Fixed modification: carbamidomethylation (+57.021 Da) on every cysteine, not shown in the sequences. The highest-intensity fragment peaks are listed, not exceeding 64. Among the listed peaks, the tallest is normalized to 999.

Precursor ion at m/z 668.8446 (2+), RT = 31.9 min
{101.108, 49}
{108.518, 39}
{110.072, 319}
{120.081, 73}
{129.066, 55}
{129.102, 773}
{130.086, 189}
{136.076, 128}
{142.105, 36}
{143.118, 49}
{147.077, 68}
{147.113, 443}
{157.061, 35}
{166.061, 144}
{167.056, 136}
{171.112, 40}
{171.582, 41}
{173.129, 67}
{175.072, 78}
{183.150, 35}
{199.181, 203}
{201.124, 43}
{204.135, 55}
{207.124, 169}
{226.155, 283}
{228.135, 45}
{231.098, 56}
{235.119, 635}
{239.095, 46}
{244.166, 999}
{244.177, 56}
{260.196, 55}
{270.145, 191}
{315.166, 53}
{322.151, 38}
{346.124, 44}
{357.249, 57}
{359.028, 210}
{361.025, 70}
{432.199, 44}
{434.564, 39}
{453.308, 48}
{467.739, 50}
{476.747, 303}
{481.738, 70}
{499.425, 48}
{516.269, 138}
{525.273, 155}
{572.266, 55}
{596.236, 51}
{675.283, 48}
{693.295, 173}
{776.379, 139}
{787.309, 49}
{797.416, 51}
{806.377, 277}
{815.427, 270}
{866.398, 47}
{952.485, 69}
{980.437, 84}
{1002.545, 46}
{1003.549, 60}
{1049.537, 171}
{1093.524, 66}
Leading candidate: SSLPHSQENLPK
Match probability: 99%
Elemental formula: C57H93N17O20
Calculated mass: 1335.6783 Da
Share of listed intensity explained: 70%
Bonds covered: 8 of 11
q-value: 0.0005
From protein: Interferon regulatory factor 3 (Irf3, P70671)
Protein positions: 130-141
Measured neutral mass: 1335.675 Da
Order taken from the database: S6-E8
Annotated peaks: 244.17 -> y2, 129.10 -> y1-H2O, 235.12 -> internal PH, 147.11 -> y1, 110.07 -> Imm-H, 476.75 -> y8²⁺, 226.16 -> y2-H2O, 815.43 -> y7, 270.15 -> b3-H2O, 130.09 -> y1-NH3, 693.30 -> internal PHSQEN, 1049.54 -> y9, 207.12 -> internal PH-CO, 525.27 -> y9²⁺, 516.27 -> y9-H2O²⁺, 980.44 -> b9, 175.07 -> b2, 952.49 -> y8, 147.08 -> a2, 173.13 -> internal SL-CO, 1093.52 -> b10, 357.25 -> y3, 797.42 -> y7-H2O, 467.74 -> y8-H2O²⁺, 101.11 -> Imm-K, 866.40 -> b8, 228.14 -> internal NL, 201.12 -> internal SL, 322.15 -> internal PHS, 157.06 -> b2-H2O

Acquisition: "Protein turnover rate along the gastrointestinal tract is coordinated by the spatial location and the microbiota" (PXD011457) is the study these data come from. Sample species: Mus musculus. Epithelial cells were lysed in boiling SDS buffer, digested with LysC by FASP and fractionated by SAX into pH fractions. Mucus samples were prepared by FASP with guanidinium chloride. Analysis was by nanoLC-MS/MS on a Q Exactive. Recorded for this sample: fraction: SAX fraction pH 11. Fragment ions were generated by HCD.